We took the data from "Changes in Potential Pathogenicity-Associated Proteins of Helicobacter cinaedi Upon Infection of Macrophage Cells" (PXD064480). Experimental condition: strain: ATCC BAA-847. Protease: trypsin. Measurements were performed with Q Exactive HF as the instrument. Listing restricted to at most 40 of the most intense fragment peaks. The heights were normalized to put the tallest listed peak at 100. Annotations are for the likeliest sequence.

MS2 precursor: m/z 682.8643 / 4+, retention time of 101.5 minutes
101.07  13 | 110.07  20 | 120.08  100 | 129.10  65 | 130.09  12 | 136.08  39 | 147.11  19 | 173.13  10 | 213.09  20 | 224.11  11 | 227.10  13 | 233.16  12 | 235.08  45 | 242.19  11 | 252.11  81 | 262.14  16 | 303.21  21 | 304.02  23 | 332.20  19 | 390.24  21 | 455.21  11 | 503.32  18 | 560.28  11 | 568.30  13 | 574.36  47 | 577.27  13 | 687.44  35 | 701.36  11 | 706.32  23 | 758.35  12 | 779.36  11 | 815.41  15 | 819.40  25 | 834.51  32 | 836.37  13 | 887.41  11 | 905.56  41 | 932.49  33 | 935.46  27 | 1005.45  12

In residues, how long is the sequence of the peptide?
23 amino acid residues.

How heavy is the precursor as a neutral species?
The neutral mass is 2727.428 Da, from (m/z − 1.00728) × 4.

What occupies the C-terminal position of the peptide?
K, that is, lysine.

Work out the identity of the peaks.
y1 147.11, y2 262.14, y3 390.24, y4 503.32, y5 574.36, y6 687.44, y7 834.51, b2 252.11, b5 577.27, b6 706.32, b7 819.40, b8 932.49, y1-H2O 129.10, y1-NH3 130.09, b2-NH3 235.08, a2 224.11, int PD 213.09, int LK 242.19, int AFL 332.20, int PDIE 455.21, int PDIEL 568.30, imm Q 101.07, imm H 110.07, imm F 120.08, imm Y 136.08

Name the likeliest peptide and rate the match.
NHPDIELLKYEQNTQAFLALKDK, 0.99